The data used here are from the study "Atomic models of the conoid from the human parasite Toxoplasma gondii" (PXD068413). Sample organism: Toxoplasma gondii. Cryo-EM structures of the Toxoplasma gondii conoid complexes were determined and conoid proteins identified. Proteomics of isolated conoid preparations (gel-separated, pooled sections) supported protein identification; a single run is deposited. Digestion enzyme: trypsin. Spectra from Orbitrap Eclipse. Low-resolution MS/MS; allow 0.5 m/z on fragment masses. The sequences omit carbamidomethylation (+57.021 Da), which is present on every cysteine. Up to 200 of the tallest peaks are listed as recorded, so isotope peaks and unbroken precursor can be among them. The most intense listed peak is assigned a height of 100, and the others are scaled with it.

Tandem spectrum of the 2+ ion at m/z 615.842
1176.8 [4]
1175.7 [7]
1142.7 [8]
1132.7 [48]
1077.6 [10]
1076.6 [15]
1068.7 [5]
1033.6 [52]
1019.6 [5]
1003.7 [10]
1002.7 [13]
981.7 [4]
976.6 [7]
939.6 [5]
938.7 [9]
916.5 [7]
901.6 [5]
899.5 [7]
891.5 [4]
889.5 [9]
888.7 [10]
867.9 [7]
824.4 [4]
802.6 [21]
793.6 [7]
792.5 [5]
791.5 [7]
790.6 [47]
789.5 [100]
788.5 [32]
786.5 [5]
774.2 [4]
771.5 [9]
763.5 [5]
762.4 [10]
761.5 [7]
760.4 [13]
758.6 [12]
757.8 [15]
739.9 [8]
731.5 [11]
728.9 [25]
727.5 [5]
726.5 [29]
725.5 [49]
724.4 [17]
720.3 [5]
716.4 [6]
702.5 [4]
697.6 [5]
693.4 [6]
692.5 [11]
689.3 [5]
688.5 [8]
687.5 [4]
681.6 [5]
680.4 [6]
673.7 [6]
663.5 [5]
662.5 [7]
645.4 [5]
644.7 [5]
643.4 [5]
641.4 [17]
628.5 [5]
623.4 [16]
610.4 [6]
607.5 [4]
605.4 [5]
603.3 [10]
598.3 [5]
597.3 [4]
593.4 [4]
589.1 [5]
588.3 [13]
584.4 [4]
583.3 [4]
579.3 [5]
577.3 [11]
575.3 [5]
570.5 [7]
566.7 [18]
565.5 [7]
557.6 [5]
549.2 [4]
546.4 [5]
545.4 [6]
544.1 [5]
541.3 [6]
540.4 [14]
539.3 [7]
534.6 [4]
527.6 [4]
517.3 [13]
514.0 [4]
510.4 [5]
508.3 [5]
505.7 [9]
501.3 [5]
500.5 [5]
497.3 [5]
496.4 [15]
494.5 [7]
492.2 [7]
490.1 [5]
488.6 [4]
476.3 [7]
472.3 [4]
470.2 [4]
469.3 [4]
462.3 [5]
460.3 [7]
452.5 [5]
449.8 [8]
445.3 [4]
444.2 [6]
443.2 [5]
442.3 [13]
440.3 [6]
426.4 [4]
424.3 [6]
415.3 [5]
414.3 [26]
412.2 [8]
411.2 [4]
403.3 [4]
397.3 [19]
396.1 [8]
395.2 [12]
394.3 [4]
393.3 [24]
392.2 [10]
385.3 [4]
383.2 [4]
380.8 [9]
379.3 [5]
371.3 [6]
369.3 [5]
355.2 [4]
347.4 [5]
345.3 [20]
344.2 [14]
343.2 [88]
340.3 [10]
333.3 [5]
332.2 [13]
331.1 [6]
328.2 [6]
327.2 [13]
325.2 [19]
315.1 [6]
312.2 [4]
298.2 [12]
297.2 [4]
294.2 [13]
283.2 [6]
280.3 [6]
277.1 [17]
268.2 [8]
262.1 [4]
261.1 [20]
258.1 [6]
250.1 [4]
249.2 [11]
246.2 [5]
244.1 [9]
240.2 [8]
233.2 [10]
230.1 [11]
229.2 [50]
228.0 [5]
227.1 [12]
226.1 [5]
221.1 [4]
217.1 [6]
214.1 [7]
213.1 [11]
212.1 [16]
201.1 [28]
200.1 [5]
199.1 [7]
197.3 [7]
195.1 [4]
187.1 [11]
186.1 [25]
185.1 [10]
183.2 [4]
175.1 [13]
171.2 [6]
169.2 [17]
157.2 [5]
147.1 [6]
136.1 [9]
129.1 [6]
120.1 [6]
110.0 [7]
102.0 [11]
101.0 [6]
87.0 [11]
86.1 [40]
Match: VENVPSLVVM[Oxidation]K
Confidence in the match: 99%
Modifications: oxidation on M10
Molecular formula: C54H95N13O17S
Theoretical neutral mass: 1229.6690 Da
Intensity explained: 27%
Bond coverage: 9 of 10
Source protein: Thioredoxin domain-containing protein (TGME49_201800, A0A125YM53)
Position in protein: 187-197
Organism: Toxoplasma gondii
Observed mass: 1229.669 Da
Fragment assignments: Imm-L/I 86.1; y1 147.1; a2 201.1; b2 229.2; y2-17 277.1; y2 294.2; b3-18 325.2; b3 343.2; y3 393.3; y3 iso1 394.3; a4 414.3; b4-18 424.3; b4 442.3; b4 iso1 443.2; y4 492.2; b5 539.3; y5 605.4; y6 692.5; y6 iso1 693.4; y7-18 771.5; y7 789.5; y7 iso1 790.6; y8 888.7; y9 1002.7; y9 iso1 1003.7